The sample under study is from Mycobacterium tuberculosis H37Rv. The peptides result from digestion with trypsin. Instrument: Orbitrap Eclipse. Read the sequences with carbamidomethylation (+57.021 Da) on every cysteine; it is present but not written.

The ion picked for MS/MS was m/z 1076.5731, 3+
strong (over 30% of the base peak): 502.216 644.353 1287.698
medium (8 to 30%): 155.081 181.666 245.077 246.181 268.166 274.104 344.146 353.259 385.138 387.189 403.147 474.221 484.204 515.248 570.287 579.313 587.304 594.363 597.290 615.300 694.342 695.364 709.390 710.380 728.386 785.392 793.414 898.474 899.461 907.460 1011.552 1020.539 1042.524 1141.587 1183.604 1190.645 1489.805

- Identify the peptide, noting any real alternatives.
  SADEVLLNGVQGITDLITTPGLINVDFADVK, 99%

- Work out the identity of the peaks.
  155.081: internal PG | 245.077: internal DE | 246.181: y_2 | 268.166: internal PGL | 274.104: b_3 | 344.146: internal DEV | 385.138: b_4-H2O | 387.189: internal GITD | 403.147: b_4 | 474.221: a_5 | 484.204: b_5-H2O | 502.216: b_5 | 579.313: y_5 | 587.304: a_6 | 594.363: internal PGLINV | 597.290: b_6-H2O | 615.300: b_6 | 644.353: y_12^2 | 694.342: y_6 | 710.380: b_7-H2O | 728.386: b_7 | 793.414: y_7 | 907.460: y_8 | 1020.539: y_9 | 1183.604: b_12 | 1190.645: y_11 | 1287.698: y_12 | 1489.805: y_14

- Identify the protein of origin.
  Cell division protein FtsZ (ftsZ, P9WN95), residues 182 to 212.

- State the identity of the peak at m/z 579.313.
  m/z 579.313 is due to y_5, that is, the last 5 residues (FADVK), charge 1+.

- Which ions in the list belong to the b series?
  b3, b4, b5, b6, b7 and b12.